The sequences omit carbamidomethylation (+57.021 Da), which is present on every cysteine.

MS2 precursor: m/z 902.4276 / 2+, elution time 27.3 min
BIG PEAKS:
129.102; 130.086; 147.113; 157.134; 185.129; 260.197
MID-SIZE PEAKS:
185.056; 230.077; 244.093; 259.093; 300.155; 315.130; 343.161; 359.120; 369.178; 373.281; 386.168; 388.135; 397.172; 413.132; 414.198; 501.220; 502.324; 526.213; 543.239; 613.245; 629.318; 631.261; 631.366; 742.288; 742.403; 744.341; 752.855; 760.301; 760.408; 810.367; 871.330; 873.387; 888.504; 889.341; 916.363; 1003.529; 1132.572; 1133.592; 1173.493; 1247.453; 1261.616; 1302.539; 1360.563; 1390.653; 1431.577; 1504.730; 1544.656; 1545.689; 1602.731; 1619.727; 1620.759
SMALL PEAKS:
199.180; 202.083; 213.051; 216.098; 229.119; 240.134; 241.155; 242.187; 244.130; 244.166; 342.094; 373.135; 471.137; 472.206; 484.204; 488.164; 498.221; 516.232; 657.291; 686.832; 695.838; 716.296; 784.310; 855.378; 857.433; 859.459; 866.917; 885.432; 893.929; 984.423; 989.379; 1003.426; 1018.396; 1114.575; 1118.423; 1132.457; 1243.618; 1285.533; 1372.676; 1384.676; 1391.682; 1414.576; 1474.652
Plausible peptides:
- ALDNEEEDKEEEIIK [99%]
PTMs: none | Calculated mass: 1802.8422 Da | Source protein: ATP-binding cassette sub-family F member 1 (ABCF1, Q8NE71) | Protein positions: 195-209 | Taxon: Homo sapiens | Precursor neutral mass: 1802.841 Da | Residues whose order the peaks leave open: none
Labelled peaks: 157.134 [a2] | 147.113 [y1] | 260.197 [y2] | 185.129 [b2] | 129.102 [y1-18] | 130.086 [y1-17] | 1431.577 [b12] | 300.155 [b3] | 1003.529 [y8] | 1132.572 [y9] | 230.077 [internal DN] | 1261.616 [y10] | 888.504 [y7] | 502.324 [y4] | 631.366 [y5] | 760.408 [y6] | 810.367 [y13^2] | 752.855 [y12^2] | 744.341 [y12-17^2] | 359.120 [internal DNE] | 373.281 [y3] | 1619.727 [y13] | 414.198 [b4] | 543.239 [b5] | 1173.493 [b10] | 1390.653 [y11] | 259.093 [internal EE] | 388.135 [internal EEE] | 1302.539 [b11] | 1544.656 [b13] | 343.161 [internal LDN] | 244.093 [internal NE] | 526.213 [b5-17] | 501.220 [internal EEEI] | 742.403 [y6-18] | 397.172 [b4-17] | 916.363 [b8] | 373.135 [internal NEE] | 1243.618 [y10-18] | 716.296 [b12^2] | 242.187 [y2-18] | 695.838 [y11^2] | 488.164 [internal DNEE] | 244.130 [internal DK] | 229.119 [internal LD] | 866.917 [y14^2] | 686.832 [y11-18^2] | 472.206 [internal LDNE] | 202.083 [internal DN-28] | 1114.575 [y9-18] | 516.232 [internal KEEE] | 216.098 [internal NE-28]

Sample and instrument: The sample material stems from Homo sapiens. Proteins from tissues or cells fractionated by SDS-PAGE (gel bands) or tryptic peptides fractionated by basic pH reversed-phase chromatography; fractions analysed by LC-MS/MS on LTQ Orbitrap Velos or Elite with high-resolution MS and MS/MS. The sample: clinical group: histologically normal; time: adult; material: monocytes; extract: basic reversed-phase peptide fractionation; method: basic reversed-phase fractionation, LTQ Orbitrap Elite; fraction: 06. The data were collected using HCD fragmentation.